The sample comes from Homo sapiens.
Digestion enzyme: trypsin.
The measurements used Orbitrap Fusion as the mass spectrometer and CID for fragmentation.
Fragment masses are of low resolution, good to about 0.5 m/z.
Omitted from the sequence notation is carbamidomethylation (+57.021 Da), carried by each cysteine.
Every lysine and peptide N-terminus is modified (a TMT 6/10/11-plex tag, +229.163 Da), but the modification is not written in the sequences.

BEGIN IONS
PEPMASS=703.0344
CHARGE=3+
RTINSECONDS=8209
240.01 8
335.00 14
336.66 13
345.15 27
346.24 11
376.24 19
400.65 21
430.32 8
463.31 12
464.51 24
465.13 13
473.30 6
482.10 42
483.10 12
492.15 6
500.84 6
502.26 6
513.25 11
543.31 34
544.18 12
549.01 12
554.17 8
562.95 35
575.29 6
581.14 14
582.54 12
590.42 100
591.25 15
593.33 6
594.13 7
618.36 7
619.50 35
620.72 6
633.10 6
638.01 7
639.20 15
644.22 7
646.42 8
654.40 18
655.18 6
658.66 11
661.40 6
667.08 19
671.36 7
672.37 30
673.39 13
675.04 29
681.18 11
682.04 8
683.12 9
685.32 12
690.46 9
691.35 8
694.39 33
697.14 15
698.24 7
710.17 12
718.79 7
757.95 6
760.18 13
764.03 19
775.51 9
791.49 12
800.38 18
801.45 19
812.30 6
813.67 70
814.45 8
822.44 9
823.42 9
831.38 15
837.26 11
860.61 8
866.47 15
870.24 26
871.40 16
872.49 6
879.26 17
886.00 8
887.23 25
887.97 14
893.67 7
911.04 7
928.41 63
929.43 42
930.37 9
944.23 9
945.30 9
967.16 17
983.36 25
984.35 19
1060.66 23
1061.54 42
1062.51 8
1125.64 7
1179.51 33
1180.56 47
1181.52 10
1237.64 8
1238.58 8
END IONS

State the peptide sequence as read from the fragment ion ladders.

The precursor m/z of 703.0344 at charge 3+ translates to a neutral mass of 2106.081 Da.

Reading from the C-terminal end, the y series starts at water plus a proton (19.018):
y2 335.00: +315.98 = tentatively C(+57.02) + R, order unknown
y3 482.10: +147.10 = F
y4 581.14: +99.04 = V
y5 710.17: +129.03 = E
y6 870.24: +160.07 = C(+57.02)
y7 983.36: +113.12 = L/I
y9 1179.51: +196.15 = tentatively P + V, order unknown
Step from the last y ion to MH+: 927.58 = a gap, left open

Beginning at a proton (1.007), read the b ions from the N-terminus:
b2 430.32: +429.31 = tentatively A + E, or L/I + S, or T + V, after taking off the terminal +229.16, order unknown
b3 543.31: +112.99 = L/I
b4 672.37: +129.06 = E
b5 800.38: +128.01 = Q
b6 928.41: +128.03 = Q
b 1237.64: +309.23 = a gap, left open

Sequence with mass gaps: {429.31}LEQQ{196.15}LCEVF{315.98}. L = Leu or Ile.

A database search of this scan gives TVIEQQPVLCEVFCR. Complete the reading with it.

Gap 429.31 -> [TMT6plex]-TV (429.279)
Gap 196.15 -> PV (196.121)
Gap 315.98 -> C[Carbamidomethyl]R (316.132)
Calculated mass 2106.080 Da; observed 2106.081 Da.

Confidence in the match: firm, 99%
Peak assignments: y2 335.00, y3 482.10, y4 581.14, y5 710.17, y6 870.24, y7 983.36, y7^2 492.15, y9 1179.51, y9^2 590.42, y11^2 718.79, b2 430.32, b3 543.31, b4 672.37, b5 800.38, b6 928.41, b7^2 513.25, b8^2 562.95, b9 1237.64, b9^2 619.50, b11^2 764.03, b12^2 813.67, b13^2 887.23, b14^2 967.16, y3-NH3 465.13, b10-H2O^2 690.46, y10^2 or b4-H2O 654.40, precursor-H2O^3 697.14, y3 M+1 483.10, b3 M+1 544.18, b4 M+1 673.39, y6 M+1 871.40, b6 M+1 929.43, y7 M+1 984.35